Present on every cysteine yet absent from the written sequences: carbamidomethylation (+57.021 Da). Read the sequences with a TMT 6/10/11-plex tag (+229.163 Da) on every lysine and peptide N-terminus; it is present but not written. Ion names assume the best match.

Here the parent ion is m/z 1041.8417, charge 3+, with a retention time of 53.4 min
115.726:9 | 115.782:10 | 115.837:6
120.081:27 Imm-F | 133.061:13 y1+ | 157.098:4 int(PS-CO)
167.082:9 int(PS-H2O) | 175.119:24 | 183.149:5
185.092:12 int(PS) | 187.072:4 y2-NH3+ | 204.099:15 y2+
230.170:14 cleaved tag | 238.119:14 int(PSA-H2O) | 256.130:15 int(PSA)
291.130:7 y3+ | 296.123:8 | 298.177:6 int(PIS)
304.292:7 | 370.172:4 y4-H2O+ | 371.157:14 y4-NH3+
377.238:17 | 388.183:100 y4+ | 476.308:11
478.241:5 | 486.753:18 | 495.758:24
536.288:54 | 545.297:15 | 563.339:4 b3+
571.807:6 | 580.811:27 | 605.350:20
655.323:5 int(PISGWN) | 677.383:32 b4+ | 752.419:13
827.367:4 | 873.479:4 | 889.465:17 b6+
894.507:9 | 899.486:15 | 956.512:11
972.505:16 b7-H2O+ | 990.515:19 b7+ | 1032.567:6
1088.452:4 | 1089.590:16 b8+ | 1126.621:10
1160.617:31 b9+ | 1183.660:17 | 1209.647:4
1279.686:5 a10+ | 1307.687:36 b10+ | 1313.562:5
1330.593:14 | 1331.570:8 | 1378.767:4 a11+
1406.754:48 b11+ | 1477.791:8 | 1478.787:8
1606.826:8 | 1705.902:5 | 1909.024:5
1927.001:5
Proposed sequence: IGYNPDTVAFVPISGWNGDNM(+15.99)LEPSAN [tentative, 60%]; IGYNPDTVAFVPISGW(+15.99)NGDNMLEPSAN [doubtful, 25%]
Same sequence; the site is what is uncertain.

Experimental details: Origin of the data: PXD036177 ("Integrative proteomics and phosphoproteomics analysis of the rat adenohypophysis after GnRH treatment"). The sample was obtained from Rattus norvegicus. The proteins had been digested by trypsin. MS instrument: Q Exactive HF | fragmentation: HCD.